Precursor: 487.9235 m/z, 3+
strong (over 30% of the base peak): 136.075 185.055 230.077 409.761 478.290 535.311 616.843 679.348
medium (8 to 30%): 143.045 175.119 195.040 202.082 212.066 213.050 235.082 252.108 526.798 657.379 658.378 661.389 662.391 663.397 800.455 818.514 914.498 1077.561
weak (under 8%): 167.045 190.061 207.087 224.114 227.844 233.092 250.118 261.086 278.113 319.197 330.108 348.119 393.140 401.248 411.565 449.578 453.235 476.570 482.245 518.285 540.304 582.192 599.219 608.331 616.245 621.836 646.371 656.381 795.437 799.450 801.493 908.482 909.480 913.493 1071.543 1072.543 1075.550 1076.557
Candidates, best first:
1. DNYNHPNK(tmtpro)R [98%]
Mods: a TMTpro tag on K8; Precursor error: +2.8 ppm; Bond coverage: 6 of 8
Labelled peaks: 409.761 = y_4 2+, 136.075 = imm Y, 230.077 = b_2, 478.290 = y_5 2+, 535.311 = y_6 2+, 616.843 = y_7 2+, 175.119 = y_1, 202.082 = a_2, 818.514 = y_4, 213.050 = b_2-NH3, 212.066 = b_2-H2O, 252.108 = internal-NH, 526.798 = y_6-NH3 2+, 401.248 = y_4-NH3 2+, 250.118 = internal-NY-CO, 278.113 = internal-NY, 801.493 = y_4-NH3, 393.140 = b_3, 482.245 = p-NH3 3+, 411.565 = y_7 3+, 224.114 = internal-NH-CO, 608.331 = y_7-NH3 2+, 449.578 = y_8 3+

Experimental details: Material from Homo sapiens was analysed. Protein cleavage by trypsin. Fragmentation used: HCD.